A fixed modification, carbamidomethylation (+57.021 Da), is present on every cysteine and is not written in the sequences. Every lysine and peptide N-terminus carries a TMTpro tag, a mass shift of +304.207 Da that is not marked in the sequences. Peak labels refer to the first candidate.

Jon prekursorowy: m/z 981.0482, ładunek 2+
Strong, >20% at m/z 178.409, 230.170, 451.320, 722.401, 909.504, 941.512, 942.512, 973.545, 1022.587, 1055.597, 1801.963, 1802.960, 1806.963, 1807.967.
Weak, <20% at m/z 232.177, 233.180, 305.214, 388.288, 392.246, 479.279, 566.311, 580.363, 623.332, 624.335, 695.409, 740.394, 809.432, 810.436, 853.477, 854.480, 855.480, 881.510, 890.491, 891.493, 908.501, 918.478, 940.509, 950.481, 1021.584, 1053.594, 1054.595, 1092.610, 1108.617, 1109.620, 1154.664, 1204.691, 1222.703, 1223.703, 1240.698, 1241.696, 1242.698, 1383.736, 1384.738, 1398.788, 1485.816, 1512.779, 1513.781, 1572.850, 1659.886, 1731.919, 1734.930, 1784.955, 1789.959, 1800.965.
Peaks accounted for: 451.320 -> y1 +K, 580.363 -> y2 +E, 740.394 -> y3 +C, 853.477 -> y4 +L, 940.509 -> y5 +S, 1053.594 -> y6 +L, 392.246 -> b1 +S, 479.279 -> b2 +S, 566.311 -> b3 +S, 623.332 -> b4 +G, 722.401 -> b5 +V, 809.432 -> b6 +S, 908.501 -> b7 +V, 1021.584 -> b8 +L, 1108.617 -> b9 +S, 890.491 -> b7-18, 305.214 -> cleaved tag
Proposed sequence: SSSGVSVLSLCEK
Confidence in the match: firm
Modified residues: only the fixed ones
Formula: C71[13C]14H147N17[15N]4O28S
Mass error: +1.1 ppm
Cleavages seen: 12 of 12
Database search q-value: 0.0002
Source protein: Proliferation-associated protein 2G4 (PA2G4, Q9UQ80)
Residues: 39-51
Precursor neutral mass: 1960.082 Da
Peptide ends: one end was not made by the enzyme
Order not shown by the fragments: none

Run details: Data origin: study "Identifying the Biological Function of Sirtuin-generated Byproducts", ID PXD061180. Organism of origin: Homo sapiens. Sample details: strain: HCT116; material: cell lysate; extract: soluble fraction after 48-58 °C heat gradient; multiplexed treatments: water control, O-acetyl-ADP-ribose, ADP-ribose, nicotinamide, NAD, AMP (1 mM each). Proteolysis was carried out with trypsin. Fragmentation by HCD; spectra measured on Orbitrap Fusion Lumos.